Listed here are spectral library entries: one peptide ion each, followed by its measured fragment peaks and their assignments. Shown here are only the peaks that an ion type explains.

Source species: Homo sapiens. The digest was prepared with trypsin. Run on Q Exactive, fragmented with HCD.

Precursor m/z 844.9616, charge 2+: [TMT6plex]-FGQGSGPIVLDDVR
<pre>
158.0922 4.7 [y(1)-NH3]
175.1189 20.3 [y(1)]
230.1700 34.9 [whole tag]
257.1604 5.0 [y(2)-NH3]
274.1870 100.0 [y(2)]
349.2437 8.3 [a(1)]
377.2376 10.1 [b(1)]
389.2137 16.3 [y(3)]
434.2595 5.3 [b(2)]
534.3235 5.2 [a(3)]
562.3174 8.8 [b(3)]
617.3250 2.3 [y(5)]
619.3392 6.0 [b(4)]
706.3728 9.5 [b(5)]
716.3913 1.7 [y(6)]
763.3926 18.8 [b(6)]
836.4518 4.3 [parent-NH3++]
926.5262 4.6 [y(8)]
945.5309 9.7 [a(8)]
973.5308 16.4 [b(8)]
983.5515 2.3 [y(9)]
1070.5792 2.2 [y(10)]
1072.6001 8.6 [b(9)]
1127.6050 6.1 [y(11)]
1185.6833 3.4 [b(10)]
1300.7134 7.5 [b(11)]
1312.6815 8.4 [y(13)]
1415.7345 17.2 [b(12)]
</pre>
Conf.: 0.99

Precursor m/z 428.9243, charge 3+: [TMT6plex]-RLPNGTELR
<pre>
158.0921 13.4 [y(1)-NH3]
175.1189 52.3 [y(1)]
193.6393 27.7 [b(1)++]
230.1701 82.6 [whole tag]
271.1761 11.4 [y(2)-NH3]
288.2026 100.0 [y(2)]
417.2452 27.0 [y(3)]
423.2472 7.8 [parent-NH3+++]
434.7618 11.4 [b(6)++]
482.3286 81.4 [b(2)-NH3]
499.2828 37.6 [b(7)++]
575.3137 31.4 [y(5)]
672.3298 12.7 [y(6)-NH3]
689.3587 10.1 [y(6)]
786.4080 10.0 [y(7)]
</pre>
Conf.: 0.99

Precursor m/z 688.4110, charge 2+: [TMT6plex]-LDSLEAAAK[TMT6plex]
<pre>
230.1701 100.0 [whole tag]
315.2591 23.1 [a(1)]
343.2536 16.9 [b(1)]
376.2756 49.0 [y(1)]
447.3126 40.4 [y(2)]
458.2811 61.0 [b(2)]
518.3503 22.6 [y(3)]
545.3136 20.7 [b(3)]
589.3871 32.3 [y(4)]
630.4028 15.2 [a(4)]
658.3971 15.9 [b(4)]
679.4111 6.8 [parent-H2O++]
718.4311 15.6 [y(5)]
759.4457 8.2 [a(5)]
787.4395 41.0 [b(5)]
858.4760 32.1 [b(6)]
918.5447 25.6 [y(7)]
929.5130 21.9 [b(7)]
1000.5537 15.3 [b(8)]
1033.5707 18.4 [y(8)]
</pre>
Conf.: 0.99

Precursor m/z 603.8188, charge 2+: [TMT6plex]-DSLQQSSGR
<pre>
158.0920 53.9 [y(1)-NH3]
175.1188 43.3 [y(1)]
215.1140 13.2 [y(2)-NH3]
230.1701 60.3 [whole tag]
242.1502 10.6 [int LQ]
257.1240 10.5 [int QQ]
302.1468 10.1 [y(3)-NH3]
345.1966 54.3 [b(1)]
404.2336 18.2 [a(2)]
432.2291 31.4 [b(2)]
534.2621 11.0 [y(5)]
545.3126 85.7 [b(3)]
594.8124 40.8 [parent-H2O++]
645.2983 9.9 [y(6)-NH3]
673.3740 77.4 [b(4)]
775.4037 15.0 [y(7)]
801.4293 19.8 [b(5)]
862.4387 100.0 [y(8)]
</pre>
Conf.: 0.99